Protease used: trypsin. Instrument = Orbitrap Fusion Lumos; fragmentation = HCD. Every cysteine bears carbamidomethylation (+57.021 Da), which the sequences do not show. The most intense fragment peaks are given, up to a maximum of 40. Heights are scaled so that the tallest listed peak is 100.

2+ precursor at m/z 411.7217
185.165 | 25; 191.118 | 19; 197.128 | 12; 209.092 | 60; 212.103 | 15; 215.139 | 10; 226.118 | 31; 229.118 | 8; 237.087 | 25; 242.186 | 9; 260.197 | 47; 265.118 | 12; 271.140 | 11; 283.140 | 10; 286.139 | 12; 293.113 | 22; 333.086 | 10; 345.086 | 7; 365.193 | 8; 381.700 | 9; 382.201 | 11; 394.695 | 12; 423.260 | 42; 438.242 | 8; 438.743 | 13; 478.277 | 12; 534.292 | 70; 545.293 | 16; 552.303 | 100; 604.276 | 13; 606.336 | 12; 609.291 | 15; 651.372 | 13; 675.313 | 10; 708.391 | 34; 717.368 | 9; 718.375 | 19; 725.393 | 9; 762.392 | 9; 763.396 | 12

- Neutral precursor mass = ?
  M = (m/z − 1.00728) × 2 = 821.429 Da.

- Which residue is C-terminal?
  Lysine (K).

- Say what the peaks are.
  552.303 y4 | 534.292 y4-H2O | 260.197 y2 | 423.260 y3 | 708.391 y6 | 651.372 y5 | 286.139 internal GVE | 271.140 b3 | 242.186 y2-H2O

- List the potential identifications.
  NGVEYLK
Match probability: 98%
Runners-up: none found

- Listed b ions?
  b3.

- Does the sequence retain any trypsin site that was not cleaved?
  Missed sites: 0.

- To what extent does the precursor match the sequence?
  m/z (calc) = 411.7214; error = +0.6 ppm.